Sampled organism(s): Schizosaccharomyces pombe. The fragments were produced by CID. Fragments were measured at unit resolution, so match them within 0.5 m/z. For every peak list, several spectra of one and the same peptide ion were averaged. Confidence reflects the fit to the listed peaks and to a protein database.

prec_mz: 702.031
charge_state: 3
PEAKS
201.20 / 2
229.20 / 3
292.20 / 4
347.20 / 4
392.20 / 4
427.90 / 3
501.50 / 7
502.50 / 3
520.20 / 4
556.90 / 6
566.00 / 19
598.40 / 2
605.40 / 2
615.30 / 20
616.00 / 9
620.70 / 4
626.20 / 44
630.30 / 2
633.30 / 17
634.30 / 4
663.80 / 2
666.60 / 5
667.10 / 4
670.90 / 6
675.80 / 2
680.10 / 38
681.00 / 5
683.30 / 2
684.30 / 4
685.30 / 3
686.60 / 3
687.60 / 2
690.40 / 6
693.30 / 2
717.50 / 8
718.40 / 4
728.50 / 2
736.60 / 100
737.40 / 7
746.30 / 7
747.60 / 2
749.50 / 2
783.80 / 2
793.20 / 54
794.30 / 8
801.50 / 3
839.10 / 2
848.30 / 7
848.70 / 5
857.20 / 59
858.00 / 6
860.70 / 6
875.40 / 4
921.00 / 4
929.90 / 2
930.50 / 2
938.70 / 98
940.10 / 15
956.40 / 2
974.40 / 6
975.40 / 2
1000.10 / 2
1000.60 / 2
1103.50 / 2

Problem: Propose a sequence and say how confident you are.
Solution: DLYQILEVEFHPLSIC[Carbamidomethyl]K [99%]

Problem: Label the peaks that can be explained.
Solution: 736.60: y12 2+ | 938.70: y15 2+ | 857.20: y14 2+ | 793.20: y13 2+ | 626.20: y15 3+ or b10 2+ | 680.10: y11 2+ | 615.30: y10 2+ or b5-H2O | 566.00: y9 2+ | 633.30: b5 | 717.50: y6 | 501.50: y8 2+ | 746.30: b6 | 974.40: b8 | 718.40: y6 isotope | 520.20: b4 | 875.40: b7 | 392.20: b3 | 634.30: b5 isotope | 229.20: b2 | 975.40: b8 isotope | 1103.50: b9

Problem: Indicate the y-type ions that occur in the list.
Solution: y6, y8, y9, y11, y12, y13, y14 and y15.

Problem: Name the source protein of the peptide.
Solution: Eukaryotic translation initiation factor 3 subunit A (tif32, O74760), residues 382 to 398.

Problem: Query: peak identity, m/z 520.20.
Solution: m/z 520.20 represents b4, namely the first 4 residues (DLYQ), charge 1+.